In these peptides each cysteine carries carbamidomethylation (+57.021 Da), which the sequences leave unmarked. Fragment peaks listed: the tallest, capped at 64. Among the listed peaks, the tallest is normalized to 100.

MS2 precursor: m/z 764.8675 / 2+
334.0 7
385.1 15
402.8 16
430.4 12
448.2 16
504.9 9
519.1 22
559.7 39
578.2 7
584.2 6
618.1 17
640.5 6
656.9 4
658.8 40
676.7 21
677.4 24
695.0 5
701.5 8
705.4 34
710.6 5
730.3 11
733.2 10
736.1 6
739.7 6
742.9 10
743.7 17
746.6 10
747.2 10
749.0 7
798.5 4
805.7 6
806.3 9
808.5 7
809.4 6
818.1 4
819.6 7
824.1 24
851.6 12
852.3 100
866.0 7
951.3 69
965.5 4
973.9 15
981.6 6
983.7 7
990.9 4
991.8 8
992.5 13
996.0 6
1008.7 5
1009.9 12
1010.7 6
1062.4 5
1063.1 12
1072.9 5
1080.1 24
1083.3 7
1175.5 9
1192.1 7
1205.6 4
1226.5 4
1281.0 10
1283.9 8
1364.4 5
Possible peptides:
1. EDGFEVFSVAEATK - 0.99
Mods: none | Formula: C68H101N15O25 | Taxon: Trichococcus patagoniensis | Precursor neutral mass: 1527.720 Da
Peak identities: 448.2 = y4, 519.1 = y5, 578.2 = b5, 618.1 = y6, 705.4 = y7, 806.3 = b7-H2O, 824.1 = b7, 852.3 = y8, 951.3 = y9, 1062.4 = y10-H2O, 1080.1 = y10, 1364.4 = b13-H2O

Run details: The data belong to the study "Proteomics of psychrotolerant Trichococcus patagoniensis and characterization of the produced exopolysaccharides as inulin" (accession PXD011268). Sample origin: Trichococcus patagoniensis. Recorded for this sample: strain: DSM 18806T; material: cells; treatment: growth at 0 °C; extract: French press lysate, in-gel tryptic digest; fraction: gel slice c. Digested with trypsin. The peptide ions were fragmented by CID; the mass spectrometer was LTQ Orbitrap. Expect fragment mass errors of up to 0.5 m/z.